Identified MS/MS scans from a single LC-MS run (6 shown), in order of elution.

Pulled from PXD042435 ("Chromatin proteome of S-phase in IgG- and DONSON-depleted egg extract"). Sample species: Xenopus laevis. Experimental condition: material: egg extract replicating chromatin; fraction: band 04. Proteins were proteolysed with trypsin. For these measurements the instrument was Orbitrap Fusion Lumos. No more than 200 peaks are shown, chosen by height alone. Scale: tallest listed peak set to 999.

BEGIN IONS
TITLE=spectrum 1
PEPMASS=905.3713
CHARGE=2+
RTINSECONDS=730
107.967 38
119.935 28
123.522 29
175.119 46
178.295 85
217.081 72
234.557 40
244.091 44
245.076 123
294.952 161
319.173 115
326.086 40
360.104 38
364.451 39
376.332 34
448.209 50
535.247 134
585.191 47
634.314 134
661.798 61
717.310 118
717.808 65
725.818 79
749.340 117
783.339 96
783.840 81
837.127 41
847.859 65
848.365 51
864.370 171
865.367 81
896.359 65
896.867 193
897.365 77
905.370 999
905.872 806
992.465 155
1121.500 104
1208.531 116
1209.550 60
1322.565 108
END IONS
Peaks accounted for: 175.119 is y1+ +R, 319.173 is y3+ +SG, 448.209 is y4+ +E, 535.247 is y5+ +S, 634.314 is y6+ +V, 749.340 is y7+ +D, 864.370 is y8+ +D, 992.465 is y9+ +K, 1121.500 is y10+ +E, 1208.531 is y11+ +S, 1322.565 is y12+ +N, 661.798 is y12++, 725.818 is y13++ +Q, 783.339 is y14++ +D, 847.859 is y15++ +E, 245.076 is b2+ +DE, 360.104 is b3+ +D, 717.310 is y13-NH3++, 217.081 is a2+, 896.359 is precursor-H2O++, 896.867 is precursor-NH3++, 905.370 is precursor++, 244.091 is int DQ, 717.808 is y13-NH3++ iso1, 783.840 is y14++ iso1, 848.365 is y15++ iso1, 865.367 is y8+ iso1, 897.365 is precursor-NH3++ iso1, 905.872 is precursor++ iso1
Leading candidate: DEDQNSEKDDVSESGR
Confidence in the match: high
Share of listed intensity explained: 87% | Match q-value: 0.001 | Residues whose order the peaks leave open: S14-G15

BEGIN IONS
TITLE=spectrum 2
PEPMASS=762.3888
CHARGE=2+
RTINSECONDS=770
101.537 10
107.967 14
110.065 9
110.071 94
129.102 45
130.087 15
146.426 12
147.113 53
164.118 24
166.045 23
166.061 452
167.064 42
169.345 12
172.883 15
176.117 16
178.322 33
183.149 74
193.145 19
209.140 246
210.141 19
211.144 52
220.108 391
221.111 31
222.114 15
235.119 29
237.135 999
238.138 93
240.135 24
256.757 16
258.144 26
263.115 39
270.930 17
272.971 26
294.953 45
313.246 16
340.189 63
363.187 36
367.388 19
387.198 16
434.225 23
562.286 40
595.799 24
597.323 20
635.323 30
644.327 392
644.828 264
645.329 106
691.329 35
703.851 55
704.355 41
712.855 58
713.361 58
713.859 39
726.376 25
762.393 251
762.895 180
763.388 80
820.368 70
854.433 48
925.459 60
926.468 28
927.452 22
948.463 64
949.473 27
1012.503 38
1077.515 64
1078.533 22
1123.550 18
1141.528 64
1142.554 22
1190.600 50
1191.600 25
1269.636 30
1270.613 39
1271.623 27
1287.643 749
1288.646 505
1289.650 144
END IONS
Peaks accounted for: 147.113 is y1+ +K, 363.187 is y3+ +SE, 434.225 is y4+ +A, 562.286 is y5+ +Q, 691.329 is y6+ +E, 820.368 is y7+ +E, 948.463 is y8+ +K, 1077.515 is y9+ +E, 1190.600 is y10+ +L, 595.799 is y10++, 1287.643 is y11+ +P, 644.327 is y11++, 712.855 is y12++ +H, 237.135 is b2+ +VH, 129.102 is y1-H2O+, 130.087 is y1-NH3+, 258.144 is y2-H2O+, 1269.636 is y11-H2O+, 1270.613 is y11-NH3+, 635.323 is y11-H2O++, 703.851 is y12-H2O++, 209.140 is a2+, 762.393 is precursor++, 183.149 is int PL-CO, 211.144 is int PL, 235.119 is int HP, 340.189 is int PLE, 597.323 is int PLEKE, 110.071 is immonium H, 210.141 is a2+ iso1, 238.138 is b2+ iso1, 644.828 is y11++ iso1, 645.329 is y11++ iso2, 704.355 is y12-H2O++ iso1, 713.361 is y12++ iso1, 713.859 is y12++ iso2, 762.895 is precursor++ iso1, 949.473 is y8+ iso1, 1191.600 is y10+ iso1, 1271.623 is y11-NH3+ iso1, 1288.646 is y11+ iso1, 1289.650 is y11+ iso2
Leading candidate: VHPLEKEEQASEK
Confidence in the match: high
Share of listed intensity explained: 75% | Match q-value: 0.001 | Residues whose order the peaks leave open: S11-E12

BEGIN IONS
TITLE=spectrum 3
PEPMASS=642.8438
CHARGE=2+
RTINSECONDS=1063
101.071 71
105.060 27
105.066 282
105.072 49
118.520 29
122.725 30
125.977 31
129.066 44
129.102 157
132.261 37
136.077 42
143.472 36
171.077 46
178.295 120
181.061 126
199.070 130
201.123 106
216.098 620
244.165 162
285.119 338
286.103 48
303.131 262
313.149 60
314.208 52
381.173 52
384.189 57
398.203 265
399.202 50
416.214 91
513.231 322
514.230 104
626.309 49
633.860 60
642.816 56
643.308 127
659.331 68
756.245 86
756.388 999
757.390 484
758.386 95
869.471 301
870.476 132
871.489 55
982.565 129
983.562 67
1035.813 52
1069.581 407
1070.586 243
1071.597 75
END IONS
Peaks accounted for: 244.165 is y2+ +PK, 659.331 is y6+, 756.388 is y7+ +P, 869.471 is y8+ +L, 982.565 is y9+ +L, 1069.581 is y10+ +S, 216.098 is b2+ +SQ, 303.131 is b3+ +S, 416.214 is b4+ +L, 129.102 is y1-H2O+, 199.070 is b2-NH3+, 285.119 is b3-H2O+, 286.103 is b3-NH3+, 398.203 is b4-H2O+, 201.123 is int SL, 313.149 is int PSQ, 314.208 is int SLL, 384.189 is int PSQA, 513.231 is int PSQAE, 101.071 is immonium Q, 514.230 is int PSQAE iso1, 757.390 is y7+ iso1, 870.476 is y8+ iso1, 983.562 is y9+ iso1, 1070.586 is y10+ iso1, 1071.597 is y10+ iso2
Leading candidate: SQSLLPSQAEPK
Confidence in the match: high
Share of listed intensity explained: 78% | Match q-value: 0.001 | Residues whose order the peaks leave open: S1-Q2, S7-E10, P11-K12

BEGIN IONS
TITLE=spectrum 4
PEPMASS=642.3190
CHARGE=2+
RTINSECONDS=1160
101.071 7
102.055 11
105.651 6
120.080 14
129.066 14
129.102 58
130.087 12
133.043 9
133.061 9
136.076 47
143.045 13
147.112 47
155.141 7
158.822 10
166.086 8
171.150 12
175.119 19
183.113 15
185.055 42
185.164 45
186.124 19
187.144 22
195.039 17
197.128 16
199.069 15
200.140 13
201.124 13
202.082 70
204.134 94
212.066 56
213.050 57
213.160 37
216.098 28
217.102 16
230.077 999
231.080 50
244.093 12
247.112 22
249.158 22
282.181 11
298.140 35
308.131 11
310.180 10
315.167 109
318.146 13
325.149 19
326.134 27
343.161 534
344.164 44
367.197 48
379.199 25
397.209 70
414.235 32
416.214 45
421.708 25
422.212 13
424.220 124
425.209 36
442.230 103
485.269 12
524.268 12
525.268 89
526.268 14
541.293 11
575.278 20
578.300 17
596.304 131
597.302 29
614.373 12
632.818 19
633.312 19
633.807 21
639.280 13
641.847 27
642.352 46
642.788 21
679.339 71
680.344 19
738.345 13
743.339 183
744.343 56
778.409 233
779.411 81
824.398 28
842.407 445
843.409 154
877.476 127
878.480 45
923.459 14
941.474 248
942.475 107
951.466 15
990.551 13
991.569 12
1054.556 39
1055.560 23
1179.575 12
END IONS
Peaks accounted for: 147.112 is y1+ +K, 204.134 is y2+ +G, 367.197 is y3+ +Y, 424.220 is y4+ +G, 525.268 is y5+ +T, 596.304 is y6+ +A, 743.339 is y7+ +M[Oxidation], 842.407 is y8+ +V, 421.708 is y8++, 941.474 is y9+ +V, 1054.556 is y10+ +L, 230.077 is b2+ +DN, 343.161 is b3+ +L, 442.230 is b4+ +V, 541.293 is b5+ +V, 129.102 is y1-H2O+, 130.087 is y1-NH3+, 186.124 is y2-H2O+, 679.339 is y7-CH4SO+, 778.409 is y8-CH4SO+, 824.398 is y8-H2O+, 877.476 is y9-CH4SO+, 923.459 is y9-H2O+, 212.066 is b2-H2O+, 213.050 is b2-NH3+, 325.149 is b3-H2O+, 326.134 is b3-NH3+, 524.268 is b5-NH3+, 202.082 is a2+, 315.167 is a3+, 414.235 is a4+, 633.312 is precursor-H2O++, 633.807 is precursor-NH3++, 185.164 is int LV-CO, 213.160 is int LV, 247.112 is int VM[Oxidation], 318.146 is int VM[Oxidation]A, 136.076 is immonium Y, 231.080 is b2+ iso1, 344.164 is b3+ iso1, 422.212 is y8++ iso1, 526.268 is y5+ iso1, 597.302 is y6+ iso1, 680.344 is y7-CH4SO+ iso1, 744.343 is y7+ iso1, 779.411 is y8-CH4SO+ iso1, 843.409 is y8+ iso1, 878.480 is y9-CH4SO+ iso1, 942.475 is y9+ iso1, 1055.560 is y10+ iso1
Leading candidate: DNLVVM[Oxidation]ATGYGK
Confidence in the match: high
Share of listed intensity explained: 85% | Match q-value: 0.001 | Residues whose order the peaks leave open: D1-N2

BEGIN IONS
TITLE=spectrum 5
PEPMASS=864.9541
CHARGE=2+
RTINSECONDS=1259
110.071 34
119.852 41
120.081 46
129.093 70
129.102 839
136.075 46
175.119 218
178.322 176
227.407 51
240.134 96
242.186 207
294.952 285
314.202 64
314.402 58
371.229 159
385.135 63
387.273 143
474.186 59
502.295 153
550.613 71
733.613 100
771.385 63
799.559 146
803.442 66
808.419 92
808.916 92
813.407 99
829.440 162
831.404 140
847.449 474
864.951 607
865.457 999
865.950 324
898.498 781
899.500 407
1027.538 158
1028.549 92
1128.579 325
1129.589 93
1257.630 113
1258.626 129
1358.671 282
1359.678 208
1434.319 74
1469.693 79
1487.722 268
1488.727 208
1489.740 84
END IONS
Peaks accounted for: 175.119 is y1+ +R, 387.273 is y3+ +LV, 502.295 is y4+ +D, 898.498 is y8+, 1027.538 is y9+ +E, 1128.579 is y10+ +T, 1257.630 is y11+ +E, 1358.671 is y12+ +T, 1487.722 is y13+ +E, 808.419 is y14++ +K, 242.186 is b2+ +LK, 371.229 is b3+ +E, 831.404 is b7+, 1469.693 is y13-H2O+, 813.407 is b7-H2O+, 864.951 is precursor++, 808.916 is y14++ iso1, 865.457 is precursor++ iso1, 899.500 is y8+ iso1, 1028.549 is y9+ iso1, 1129.589 is y10+ iso1, 1258.626 is y11+ iso1, 1359.678 is y12+ iso1, 1488.727 is y13+ iso1, 1489.740 is y13+ iso2
Leading candidate: LKETETEPALDDLVR
Confidence in the match: high
Share of listed intensity explained: 64% | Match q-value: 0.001 | Residues whose order the peaks leave open: P8-D11, L13-V14

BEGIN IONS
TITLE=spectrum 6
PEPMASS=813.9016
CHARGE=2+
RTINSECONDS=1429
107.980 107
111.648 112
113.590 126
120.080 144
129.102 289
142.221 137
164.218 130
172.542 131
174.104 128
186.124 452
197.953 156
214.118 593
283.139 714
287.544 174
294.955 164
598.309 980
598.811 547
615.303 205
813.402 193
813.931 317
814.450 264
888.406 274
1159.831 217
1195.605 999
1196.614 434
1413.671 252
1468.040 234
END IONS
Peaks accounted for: 615.303 is y5+, 888.406 is y7+ +WS, 1195.605 is y10+ +PPL, 598.309 is y10++, 1413.671 is y12+ +SM, 214.118 is b2+ +NV, 283.139 is b3-H2O+, 186.124 is a2+, 598.811 is y10++ iso1, 1196.614 is y10+ iso1
Leading candidate: NVSMPPLWSPEVDR
Confidence in the match: fairly high
Share of listed intensity explained: 64% | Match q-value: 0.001 | Residues whose order the peaks leave open: N1-V2, S3-M4, P5-L7, W8-S9, P10-R14